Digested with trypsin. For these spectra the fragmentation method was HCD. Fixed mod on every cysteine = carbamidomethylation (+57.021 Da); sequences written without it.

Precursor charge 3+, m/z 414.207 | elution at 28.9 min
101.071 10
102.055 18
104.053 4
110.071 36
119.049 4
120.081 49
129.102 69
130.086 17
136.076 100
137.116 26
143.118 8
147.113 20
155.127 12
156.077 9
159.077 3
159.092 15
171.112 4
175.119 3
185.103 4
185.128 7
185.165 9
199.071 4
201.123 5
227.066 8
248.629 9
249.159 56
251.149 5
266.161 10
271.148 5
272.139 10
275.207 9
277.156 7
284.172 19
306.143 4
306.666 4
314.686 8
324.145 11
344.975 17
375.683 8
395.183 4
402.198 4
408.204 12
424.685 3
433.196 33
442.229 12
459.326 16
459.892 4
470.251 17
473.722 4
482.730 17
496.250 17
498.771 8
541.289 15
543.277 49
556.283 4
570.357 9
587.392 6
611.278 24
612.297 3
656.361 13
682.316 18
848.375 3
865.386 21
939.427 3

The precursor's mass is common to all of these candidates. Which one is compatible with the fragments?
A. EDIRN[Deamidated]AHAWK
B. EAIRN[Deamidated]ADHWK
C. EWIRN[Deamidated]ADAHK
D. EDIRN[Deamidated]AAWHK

Which one? D, EDIRN[Deamidated]AAWHK. Series b and y, matched ions: 7 for A, 3 for B, 3 for C and 9 for D.

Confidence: almost certain
Ion assignments: 129.10 (y1-H2O), 110.07 (Imm-H), 611.28 (b5-H2O), 147.11 (y1), 284.17 (y2), 682.32 (b6-H2O), 102.06 (a1), 496.25 (b4-H2O), 130.09 (y1-NH3), 470.25 (y3), 541.29 (y4), 159.09 (Imm-W), 408.20 (prec-H2O(3+)), 442.23 (y7(2+)), 266.16 (y2-H2O), 248.63 (b4-H2O(2+)), 498.77 (y8(2+)), 227.07 (b2-H2O), 271.15 (y4(2+)), 556.28 (y9(2+)), 306.67 (y5(2+)), 306.14 (b5-H2O(2+)), 395.18 (internal AWH), 939.43 (b8-H2O)